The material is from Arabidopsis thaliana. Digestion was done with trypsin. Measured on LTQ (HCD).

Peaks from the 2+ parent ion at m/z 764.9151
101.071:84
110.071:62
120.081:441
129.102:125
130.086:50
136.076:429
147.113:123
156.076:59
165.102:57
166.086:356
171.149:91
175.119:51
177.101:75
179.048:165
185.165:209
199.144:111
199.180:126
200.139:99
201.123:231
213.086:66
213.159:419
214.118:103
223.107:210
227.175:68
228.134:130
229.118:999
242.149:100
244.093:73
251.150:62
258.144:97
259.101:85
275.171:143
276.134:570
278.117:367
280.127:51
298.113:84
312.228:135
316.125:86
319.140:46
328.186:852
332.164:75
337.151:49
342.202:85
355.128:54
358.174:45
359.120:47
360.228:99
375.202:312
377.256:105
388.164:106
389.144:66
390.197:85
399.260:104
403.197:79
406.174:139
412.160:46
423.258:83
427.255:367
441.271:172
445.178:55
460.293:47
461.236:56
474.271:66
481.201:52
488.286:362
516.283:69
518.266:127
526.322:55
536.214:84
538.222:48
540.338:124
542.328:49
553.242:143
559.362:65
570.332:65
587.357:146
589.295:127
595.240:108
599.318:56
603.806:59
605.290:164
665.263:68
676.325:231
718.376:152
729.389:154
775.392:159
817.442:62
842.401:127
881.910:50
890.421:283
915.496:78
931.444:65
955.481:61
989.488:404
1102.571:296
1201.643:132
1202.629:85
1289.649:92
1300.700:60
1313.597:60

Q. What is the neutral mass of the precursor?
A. By the relation M = (m/z − 1.00728) × 2, M is 1527.816 Da.

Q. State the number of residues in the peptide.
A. Peptide length = 15 residues.

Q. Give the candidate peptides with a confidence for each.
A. VEVVIVDVSAGADQK
Assignment confidence: secure

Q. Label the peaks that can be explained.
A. 229.12 is b2, 328.19 is b3, 989.49 is y10, 427.26 is b4, 1102.57 is y11, 890.42 is y9, 201.12 is a2, 676.33 is y7, 441.27 is int. EVVI, 775.39 is y8, 275.17 is y2, 312.23 is int. VVI, 1201.64 is y12, 589.30 is y6, 129.10 is y1-H2O, 540.34 is b5, 147.11 is y1, 399.26 is a4, 258.14 is y2-NH3, 390.20 is y3, 101.07 is imm(Q), 244.09 is int. GAD, 1300.70 is y13, 461.24 is y4, 130.09 is y1-NH3

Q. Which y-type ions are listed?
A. y1, y2, y3, y4, y6, y7, y8, y9, y10, y11, y12 and y13.